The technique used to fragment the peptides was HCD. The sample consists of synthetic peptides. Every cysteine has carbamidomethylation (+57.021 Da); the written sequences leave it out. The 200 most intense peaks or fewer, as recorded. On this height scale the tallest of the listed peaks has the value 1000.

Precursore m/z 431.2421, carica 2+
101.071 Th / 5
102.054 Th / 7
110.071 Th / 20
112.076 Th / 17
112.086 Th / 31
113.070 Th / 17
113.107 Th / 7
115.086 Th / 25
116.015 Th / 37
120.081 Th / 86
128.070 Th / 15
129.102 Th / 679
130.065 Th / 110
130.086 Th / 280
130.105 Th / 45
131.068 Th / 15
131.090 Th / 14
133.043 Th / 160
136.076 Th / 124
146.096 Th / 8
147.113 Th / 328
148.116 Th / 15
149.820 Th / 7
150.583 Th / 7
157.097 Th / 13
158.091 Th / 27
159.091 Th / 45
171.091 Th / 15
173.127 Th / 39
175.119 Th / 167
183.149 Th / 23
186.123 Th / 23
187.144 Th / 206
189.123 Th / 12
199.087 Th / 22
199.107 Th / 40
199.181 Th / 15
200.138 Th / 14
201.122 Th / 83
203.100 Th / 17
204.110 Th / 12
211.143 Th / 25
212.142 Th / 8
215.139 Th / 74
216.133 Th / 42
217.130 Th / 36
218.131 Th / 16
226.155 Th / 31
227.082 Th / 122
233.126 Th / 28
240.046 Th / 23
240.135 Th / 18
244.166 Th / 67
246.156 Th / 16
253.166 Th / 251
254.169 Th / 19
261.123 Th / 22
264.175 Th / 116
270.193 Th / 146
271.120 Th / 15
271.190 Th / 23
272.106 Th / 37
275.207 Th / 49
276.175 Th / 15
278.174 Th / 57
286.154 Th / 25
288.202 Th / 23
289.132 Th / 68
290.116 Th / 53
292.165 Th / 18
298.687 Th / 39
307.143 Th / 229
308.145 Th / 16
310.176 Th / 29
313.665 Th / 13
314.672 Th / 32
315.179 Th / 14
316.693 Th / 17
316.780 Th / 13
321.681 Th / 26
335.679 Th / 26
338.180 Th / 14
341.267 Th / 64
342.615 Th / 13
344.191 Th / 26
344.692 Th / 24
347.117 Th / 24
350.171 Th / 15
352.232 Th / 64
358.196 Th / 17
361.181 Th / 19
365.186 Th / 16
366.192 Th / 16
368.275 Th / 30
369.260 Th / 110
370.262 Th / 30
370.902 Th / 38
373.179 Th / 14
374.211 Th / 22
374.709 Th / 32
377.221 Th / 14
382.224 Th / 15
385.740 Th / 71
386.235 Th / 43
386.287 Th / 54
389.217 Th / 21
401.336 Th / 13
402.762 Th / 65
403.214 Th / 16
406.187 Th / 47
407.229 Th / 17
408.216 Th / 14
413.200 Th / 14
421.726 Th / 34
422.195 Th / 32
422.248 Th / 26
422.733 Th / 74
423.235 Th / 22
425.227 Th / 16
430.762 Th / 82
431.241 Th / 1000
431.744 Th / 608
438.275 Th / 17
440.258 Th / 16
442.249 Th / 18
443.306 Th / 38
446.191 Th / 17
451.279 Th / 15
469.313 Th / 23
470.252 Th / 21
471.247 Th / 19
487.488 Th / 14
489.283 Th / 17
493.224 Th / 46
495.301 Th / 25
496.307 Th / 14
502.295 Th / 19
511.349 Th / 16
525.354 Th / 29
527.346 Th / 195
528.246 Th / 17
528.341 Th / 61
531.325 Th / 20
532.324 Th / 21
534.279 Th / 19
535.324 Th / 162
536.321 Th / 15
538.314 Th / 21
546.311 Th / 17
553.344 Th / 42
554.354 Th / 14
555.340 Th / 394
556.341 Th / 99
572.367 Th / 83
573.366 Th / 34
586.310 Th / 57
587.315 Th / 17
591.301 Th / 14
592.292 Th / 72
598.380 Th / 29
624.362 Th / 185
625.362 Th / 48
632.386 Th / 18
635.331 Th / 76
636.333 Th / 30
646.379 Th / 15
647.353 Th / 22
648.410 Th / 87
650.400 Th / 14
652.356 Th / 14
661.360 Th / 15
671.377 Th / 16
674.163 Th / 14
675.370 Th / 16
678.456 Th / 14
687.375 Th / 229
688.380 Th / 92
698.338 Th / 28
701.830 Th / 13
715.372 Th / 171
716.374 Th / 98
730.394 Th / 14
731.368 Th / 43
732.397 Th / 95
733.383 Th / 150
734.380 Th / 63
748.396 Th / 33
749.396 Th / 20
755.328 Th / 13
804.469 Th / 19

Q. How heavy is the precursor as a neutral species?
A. 860.470 Da, the result of (m/z minus 1.00728) times 2.

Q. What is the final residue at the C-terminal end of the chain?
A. That is lysine (K).

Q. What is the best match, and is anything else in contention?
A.
- LRVWCK (confident)

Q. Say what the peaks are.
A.
112.086,imm R-NH3
129.102,y1-H2O
130.086,y1-NH3
130.105,y1-H2O isotope
131.090,y1-NH3 isotope
133.043,imm C(cam)
147.113,y1
148.116,y1 isotope
159.091,imm W
253.166,b2-NH3
254.169,b2-NH3 isotope
270.193,b2
278.174,b4²⁺
289.132,y2-H2O
290.116,y2-NH3
307.143,y2
308.145,y2 isotope
341.267,a3
352.232,b3-NH3
369.260,b3
370.262,b3 isotope
422.733,precursor-NH3²⁺
423.235,precursor-NH3²⁺ isotope
431.241,precursor²⁺
431.744,precursor²⁺ isotope
493.224,y3
527.346,a4
538.314,b4-NH3
555.340,b4
556.341,b4 isotope
592.292,y4
687.375,a5
688.380,a5 isotope
698.338,b5-NH3
715.372,b5
716.374,b5 isotope
731.368,y5-NH3
748.396,y5
749.396,y5 isotope

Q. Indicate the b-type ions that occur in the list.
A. b2, b3, b4 and b5.

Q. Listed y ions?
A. y1, y2, y3, y4 and y5.

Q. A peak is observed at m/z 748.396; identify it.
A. It is y5 at m/z 748.396: the last 5 residues (RVWCK), charge 1+.

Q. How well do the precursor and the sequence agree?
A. Against the calculated m/z of 431.2418, the error is +0.7 ppm.